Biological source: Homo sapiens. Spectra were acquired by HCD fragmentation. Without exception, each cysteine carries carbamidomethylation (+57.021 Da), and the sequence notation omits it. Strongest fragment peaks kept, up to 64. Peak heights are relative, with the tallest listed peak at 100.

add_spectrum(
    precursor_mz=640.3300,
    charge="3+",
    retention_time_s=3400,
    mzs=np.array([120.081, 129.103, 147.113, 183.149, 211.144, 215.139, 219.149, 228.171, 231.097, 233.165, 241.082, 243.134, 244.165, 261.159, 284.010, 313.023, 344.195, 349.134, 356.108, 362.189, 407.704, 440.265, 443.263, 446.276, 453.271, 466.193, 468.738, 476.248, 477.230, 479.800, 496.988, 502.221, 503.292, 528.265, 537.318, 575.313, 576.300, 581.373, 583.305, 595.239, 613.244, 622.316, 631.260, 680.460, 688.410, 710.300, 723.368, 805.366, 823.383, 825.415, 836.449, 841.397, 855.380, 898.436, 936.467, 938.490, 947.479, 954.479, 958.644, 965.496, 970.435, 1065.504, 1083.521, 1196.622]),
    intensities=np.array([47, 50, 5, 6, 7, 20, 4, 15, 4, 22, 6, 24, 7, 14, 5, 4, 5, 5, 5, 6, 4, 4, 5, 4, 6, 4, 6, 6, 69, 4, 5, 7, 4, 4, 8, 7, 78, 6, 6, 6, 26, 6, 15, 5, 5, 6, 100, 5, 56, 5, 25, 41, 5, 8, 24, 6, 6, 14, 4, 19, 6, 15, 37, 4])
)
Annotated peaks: y4 (349.13); y5 (477.23); y6 (576.30); y7 (723.37); y7^2 (362.19); y8 (836.45); y9 (965.50); b4 (502.22); b5 (631.26); b7 (841.40); b8 (954.48); b9 (1083.52); y9-H2O (947.48); b2-H2O (241.08); b3-H2O (356.11); b5-H2O (613.24); b6-H2O (710.30); b7-H2O (823.38); b8-H2O (936.47); b8-H2O^2 (468.74); b9-H2O (1065.50); a2 (231.10); int(PL-CO) (183.15); int(PL) (211.14); int(IE-CO) (215.14); int(VK) (228.17); int(LF-CO) (233.17); int(IE) (243.13); int(LF) (261.16); int(KAGS) (344.20); int(FVKA) (446.28); int(EPLI) (453.27); immonium F (120.08)
Interpretation: EEDKEPLIELFVKAGSD (99%)
Mods: none; Monoisotopic mass: 1917.9571 Da; Precursor error: +5.7 ppm; Share of listed intensity explained: 78%; Bonds covered: 9 of 16; Source protein: Chloride intracellular channel protein 4 (CLIC4, Q9Y696); Protein positions: 12-28; Neutral mass: 1917.968 Da